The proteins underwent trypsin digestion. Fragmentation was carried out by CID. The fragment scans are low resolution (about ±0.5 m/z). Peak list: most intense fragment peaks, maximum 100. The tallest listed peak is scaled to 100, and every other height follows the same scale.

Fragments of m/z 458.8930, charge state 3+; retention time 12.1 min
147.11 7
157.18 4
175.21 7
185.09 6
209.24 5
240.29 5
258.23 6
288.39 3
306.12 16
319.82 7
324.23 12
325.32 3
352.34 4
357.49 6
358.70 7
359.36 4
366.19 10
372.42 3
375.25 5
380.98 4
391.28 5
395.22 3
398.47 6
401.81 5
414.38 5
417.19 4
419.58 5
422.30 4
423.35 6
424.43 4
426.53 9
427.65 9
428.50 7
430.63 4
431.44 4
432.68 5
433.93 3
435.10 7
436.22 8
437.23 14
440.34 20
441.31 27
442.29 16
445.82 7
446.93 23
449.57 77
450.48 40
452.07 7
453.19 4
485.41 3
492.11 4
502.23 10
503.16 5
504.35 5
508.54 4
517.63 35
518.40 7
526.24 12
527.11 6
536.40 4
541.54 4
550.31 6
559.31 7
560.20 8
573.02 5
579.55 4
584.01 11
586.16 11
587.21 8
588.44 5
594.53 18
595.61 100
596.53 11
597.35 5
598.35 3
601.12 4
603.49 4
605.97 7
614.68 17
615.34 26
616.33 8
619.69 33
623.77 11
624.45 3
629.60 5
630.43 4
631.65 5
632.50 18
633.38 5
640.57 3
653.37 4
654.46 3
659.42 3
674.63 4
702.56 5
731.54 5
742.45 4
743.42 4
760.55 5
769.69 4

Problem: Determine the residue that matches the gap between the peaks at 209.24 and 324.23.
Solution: The match is aspartate (D): gap 114.99, residue mass 115.03.

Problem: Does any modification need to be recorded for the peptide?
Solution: None.

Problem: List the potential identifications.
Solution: HADQYKEQVEK
ID confidence: very strong, 99%

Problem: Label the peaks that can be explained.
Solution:
  147.11 y(1)
  209.24 b(2)
  306.12 b(3)-H2O
  324.23 b(3)
  375.25 y(3)
  517.63 y(8)-H2O(2+)
  526.24 y(8)(2+)
  584.01 y(9)(2+)
  615.34 b(5)
  616.33 b(5) M+1
  619.69 y(10)(2+)
  632.50 y(5)
  633.38 y(5) M+1
  760.55 y(6)

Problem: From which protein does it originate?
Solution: Myosin heavy chain, non-muscle (CGI_10008717, K1QXX7), residues 1628 to 1638; number of other genes with the same peptide: 2.